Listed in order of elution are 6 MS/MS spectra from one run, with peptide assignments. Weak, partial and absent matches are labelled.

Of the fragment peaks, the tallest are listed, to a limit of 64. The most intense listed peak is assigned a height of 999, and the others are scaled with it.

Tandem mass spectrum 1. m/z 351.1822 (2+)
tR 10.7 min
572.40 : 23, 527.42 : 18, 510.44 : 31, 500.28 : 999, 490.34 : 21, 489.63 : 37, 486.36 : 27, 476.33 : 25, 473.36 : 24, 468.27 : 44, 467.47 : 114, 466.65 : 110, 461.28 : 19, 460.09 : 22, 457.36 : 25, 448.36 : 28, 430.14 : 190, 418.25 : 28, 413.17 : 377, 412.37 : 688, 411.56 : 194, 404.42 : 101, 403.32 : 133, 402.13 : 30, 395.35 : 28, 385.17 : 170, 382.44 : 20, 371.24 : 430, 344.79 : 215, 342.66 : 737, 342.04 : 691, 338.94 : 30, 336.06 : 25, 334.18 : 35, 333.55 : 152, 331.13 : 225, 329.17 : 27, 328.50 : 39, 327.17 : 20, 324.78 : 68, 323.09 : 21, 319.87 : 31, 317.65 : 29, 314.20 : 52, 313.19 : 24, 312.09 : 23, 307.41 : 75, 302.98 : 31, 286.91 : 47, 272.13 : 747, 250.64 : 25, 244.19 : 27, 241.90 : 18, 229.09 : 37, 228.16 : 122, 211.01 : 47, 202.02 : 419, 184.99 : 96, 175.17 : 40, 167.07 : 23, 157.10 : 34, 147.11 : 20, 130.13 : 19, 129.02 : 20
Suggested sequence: not identified

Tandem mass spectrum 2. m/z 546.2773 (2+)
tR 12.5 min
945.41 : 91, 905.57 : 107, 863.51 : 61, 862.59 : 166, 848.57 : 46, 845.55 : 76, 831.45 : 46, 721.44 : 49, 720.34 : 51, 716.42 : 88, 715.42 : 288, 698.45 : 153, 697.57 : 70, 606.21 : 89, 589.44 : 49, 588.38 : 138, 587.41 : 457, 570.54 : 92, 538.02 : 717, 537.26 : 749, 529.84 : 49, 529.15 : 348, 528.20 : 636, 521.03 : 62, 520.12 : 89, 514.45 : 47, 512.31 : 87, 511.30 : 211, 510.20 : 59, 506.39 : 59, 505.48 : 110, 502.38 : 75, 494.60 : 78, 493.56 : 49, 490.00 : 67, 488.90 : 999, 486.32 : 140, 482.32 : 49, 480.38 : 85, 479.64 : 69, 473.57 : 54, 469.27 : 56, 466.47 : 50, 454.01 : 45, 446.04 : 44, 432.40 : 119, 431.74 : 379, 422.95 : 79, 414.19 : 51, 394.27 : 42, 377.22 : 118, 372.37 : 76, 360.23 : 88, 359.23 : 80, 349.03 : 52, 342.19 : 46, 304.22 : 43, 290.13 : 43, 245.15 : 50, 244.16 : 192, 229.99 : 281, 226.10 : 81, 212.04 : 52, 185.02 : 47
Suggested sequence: not identified

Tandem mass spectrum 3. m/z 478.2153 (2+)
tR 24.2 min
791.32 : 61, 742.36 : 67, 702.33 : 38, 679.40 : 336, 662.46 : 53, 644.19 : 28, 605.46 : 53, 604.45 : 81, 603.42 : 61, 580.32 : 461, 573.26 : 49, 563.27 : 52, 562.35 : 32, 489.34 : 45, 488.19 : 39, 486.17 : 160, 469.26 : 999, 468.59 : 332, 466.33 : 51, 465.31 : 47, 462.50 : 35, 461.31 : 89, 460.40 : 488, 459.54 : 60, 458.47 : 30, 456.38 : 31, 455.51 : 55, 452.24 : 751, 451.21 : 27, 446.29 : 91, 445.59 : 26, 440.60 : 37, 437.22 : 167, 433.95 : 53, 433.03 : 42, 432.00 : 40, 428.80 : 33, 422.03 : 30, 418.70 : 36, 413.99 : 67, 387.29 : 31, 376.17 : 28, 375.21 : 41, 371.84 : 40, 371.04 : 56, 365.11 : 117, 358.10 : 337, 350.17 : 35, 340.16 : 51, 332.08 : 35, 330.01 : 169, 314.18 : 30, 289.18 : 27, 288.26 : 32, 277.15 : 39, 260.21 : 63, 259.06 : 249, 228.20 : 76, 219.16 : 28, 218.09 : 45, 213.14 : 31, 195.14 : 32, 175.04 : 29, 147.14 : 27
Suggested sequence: EM[Oxidation]VQSM[Oxidation]AK (very high)
Labelled peaks: 147.14 is y1, 218.09 is y2, 365.11 is y3, 452.24 is y4, 580.32 is y5, 679.40 is y6, 277.15 is b2, 562.35 is y5-H2O, 259.06 is b2-H2O, 358.10 is b3-H2O, 486.17 is b4-H2O, 573.26 is b5-H2O, 791.32 is b7-H2O, 469.26 is prec-H2O++

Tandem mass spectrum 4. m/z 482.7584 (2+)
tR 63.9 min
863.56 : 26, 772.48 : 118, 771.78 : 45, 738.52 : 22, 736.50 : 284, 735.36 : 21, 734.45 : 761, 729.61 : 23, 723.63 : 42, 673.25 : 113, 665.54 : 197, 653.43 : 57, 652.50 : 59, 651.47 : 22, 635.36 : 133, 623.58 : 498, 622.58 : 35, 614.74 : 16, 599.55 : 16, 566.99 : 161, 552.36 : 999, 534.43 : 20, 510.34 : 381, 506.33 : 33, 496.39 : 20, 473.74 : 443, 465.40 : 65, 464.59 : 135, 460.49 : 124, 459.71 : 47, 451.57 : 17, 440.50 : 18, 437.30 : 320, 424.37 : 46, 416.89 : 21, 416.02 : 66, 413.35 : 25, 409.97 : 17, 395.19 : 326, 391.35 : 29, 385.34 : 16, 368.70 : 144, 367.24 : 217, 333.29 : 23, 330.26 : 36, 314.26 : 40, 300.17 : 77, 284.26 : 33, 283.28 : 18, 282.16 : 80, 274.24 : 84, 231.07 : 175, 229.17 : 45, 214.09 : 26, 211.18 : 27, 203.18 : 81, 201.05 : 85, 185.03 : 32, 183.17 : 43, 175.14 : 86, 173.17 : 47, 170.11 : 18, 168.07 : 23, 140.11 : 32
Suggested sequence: EVALDYVR (high)
Labelled peaks: 175.14 is y1, 274.24 is y2, 437.30 is y3, 552.36 is y4, 665.54 is y5, 333.29 is y5++, 736.50 is y6, 368.70 is y6++, 229.17 is b2, 300.17 is b3, 413.35 is b4, 211.18 is b2-H2O, 282.16 is b3-H2O, 395.19 is b4-H2O, 510.34 is b5-H2O, 772.48 is b7-H2O, 201.05 is a2, 473.74 is prec-H2O++

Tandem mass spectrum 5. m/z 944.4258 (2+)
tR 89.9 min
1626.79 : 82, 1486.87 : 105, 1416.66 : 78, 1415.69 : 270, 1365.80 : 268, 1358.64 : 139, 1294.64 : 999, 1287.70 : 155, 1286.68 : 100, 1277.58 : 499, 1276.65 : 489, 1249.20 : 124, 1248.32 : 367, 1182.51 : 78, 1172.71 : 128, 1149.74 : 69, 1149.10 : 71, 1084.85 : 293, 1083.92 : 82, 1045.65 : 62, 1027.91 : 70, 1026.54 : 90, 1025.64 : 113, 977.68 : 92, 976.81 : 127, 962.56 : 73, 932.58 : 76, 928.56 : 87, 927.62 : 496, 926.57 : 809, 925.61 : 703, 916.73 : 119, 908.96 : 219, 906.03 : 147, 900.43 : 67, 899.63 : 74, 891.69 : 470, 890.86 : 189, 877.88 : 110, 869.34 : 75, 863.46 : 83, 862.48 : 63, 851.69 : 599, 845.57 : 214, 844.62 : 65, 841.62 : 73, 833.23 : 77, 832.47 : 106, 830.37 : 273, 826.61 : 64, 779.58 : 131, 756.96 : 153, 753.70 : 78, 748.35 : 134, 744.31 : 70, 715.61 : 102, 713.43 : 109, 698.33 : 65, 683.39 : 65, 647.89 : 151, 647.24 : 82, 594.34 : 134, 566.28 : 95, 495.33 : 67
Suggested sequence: DIFFAPNQNGASNSDYK (moderate)
Labelled peaks: 713.43 is y6, 841.62 is y8, 1294.64 is y12, 647.89 is y12++, 1365.80 is y13, 683.39 is y13++, 756.96 is y14++, 830.37 is y15++, 594.34 is b5, 1277.58 is y12-NH3, 1358.64 is b13-H2O, 566.28 is a5

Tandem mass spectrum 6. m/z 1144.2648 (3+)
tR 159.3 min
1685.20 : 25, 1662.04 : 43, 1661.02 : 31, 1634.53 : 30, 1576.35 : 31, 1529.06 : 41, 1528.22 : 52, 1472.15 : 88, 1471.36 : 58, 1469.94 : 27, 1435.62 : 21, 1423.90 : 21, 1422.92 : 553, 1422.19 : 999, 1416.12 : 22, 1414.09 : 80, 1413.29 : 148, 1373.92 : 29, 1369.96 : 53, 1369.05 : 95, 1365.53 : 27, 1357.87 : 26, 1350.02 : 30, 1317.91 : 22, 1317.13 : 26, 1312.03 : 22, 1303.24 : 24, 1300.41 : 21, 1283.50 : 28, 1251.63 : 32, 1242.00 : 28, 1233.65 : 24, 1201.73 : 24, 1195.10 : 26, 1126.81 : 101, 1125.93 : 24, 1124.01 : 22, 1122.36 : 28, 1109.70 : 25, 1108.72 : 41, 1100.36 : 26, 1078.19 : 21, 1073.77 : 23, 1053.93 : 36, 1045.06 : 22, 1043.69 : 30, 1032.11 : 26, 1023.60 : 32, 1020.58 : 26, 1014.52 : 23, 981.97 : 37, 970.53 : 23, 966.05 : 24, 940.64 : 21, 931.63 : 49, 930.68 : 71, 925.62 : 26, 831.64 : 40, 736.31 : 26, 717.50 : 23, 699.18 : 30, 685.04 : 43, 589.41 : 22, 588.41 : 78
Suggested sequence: none found

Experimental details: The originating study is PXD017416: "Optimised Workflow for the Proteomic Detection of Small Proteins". The sample analysed here came from Bacillus subtilis subsp. subtilis str. 168. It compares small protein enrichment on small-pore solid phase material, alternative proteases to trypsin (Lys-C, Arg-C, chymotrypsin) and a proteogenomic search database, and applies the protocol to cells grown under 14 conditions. Experimental condition: strain: 168 trp+; material: cells; extract: trypsin digest; method: LTQ Orbitrap Elite, CID. Digestion was done with trypsin. Frag. method: CID. Low-resolution MS/MS; allow 0.5 m/z on fragment masses.